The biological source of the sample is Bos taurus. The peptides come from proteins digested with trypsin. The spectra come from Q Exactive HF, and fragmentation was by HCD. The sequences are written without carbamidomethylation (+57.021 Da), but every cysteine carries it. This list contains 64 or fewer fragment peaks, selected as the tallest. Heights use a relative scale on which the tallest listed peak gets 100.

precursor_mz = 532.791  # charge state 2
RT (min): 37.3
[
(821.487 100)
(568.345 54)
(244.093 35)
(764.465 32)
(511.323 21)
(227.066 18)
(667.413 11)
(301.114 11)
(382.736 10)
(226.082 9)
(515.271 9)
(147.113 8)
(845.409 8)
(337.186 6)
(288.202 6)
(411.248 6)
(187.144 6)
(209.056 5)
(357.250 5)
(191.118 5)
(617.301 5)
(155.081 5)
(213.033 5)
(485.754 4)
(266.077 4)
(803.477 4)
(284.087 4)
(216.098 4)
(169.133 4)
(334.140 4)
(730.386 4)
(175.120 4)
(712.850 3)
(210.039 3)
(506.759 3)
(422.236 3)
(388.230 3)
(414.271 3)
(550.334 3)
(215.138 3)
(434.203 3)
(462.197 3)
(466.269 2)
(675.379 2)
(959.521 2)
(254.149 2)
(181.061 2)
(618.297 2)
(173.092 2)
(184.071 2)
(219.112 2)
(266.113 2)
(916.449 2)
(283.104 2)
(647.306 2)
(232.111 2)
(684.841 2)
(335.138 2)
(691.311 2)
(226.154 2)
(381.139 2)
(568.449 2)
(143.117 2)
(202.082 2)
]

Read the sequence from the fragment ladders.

Since the precursor at m/z 532.791 has charge 2+, its neutral mass is 1063.567 Da.

Reading from the C-terminal end, the y series starts at water plus a proton (19.018):
y1 147.113: +128.095 = K
y3 357.250: +210.137 = a gap, perhaps L/I + P
y4 414.271: +57.021 = G
y5 511.323: +97.052 = P
y6 568.345: +57.022 = G
y7 667.413: +99.068 = V
y8 764.465: +97.052 = P
y9 821.487: +57.022 = G
What remains between the final y ion and the whole peptide (MH+)? 243.09 = a gap, perhaps D + Q, or E + N, or G + W

b ladder as read from the N-terminus, with a proton (1.007) as the base:
b2 244.093: +243.086 = a gap, perhaps D + Q, or E + N, or G + W
b3 301.114: +57.021 = G

Partial sequence: [243.086 Da]GPVGPG[210.137 Da]K.

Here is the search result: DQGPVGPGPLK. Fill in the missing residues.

243.086 = DQ (calculated 243.086)
210.137 = PL (calculated 210.137)
Total: 1063.566 Da calculated, 1063.567 Da from the precursor.

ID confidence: 0.99
Peak labels: 821.487: y9; 568.345: y6; 244.093: b2; 764.465: y8; 511.323: y5; 227.066: b2-NH3; 667.413: y7; 301.114: b3; 382.736: y8++; 226.082: b2-H2O; 147.113: y1; 411.248: y9++; 357.250: y3; 155.081: internal-GP; 284.087: b3-NH3; 216.098: a2; 414.271: y4; 254.149: internal-GPV; 283.104: b3-H2O; 691.311: b8-NH3; 381.139: b4-NH3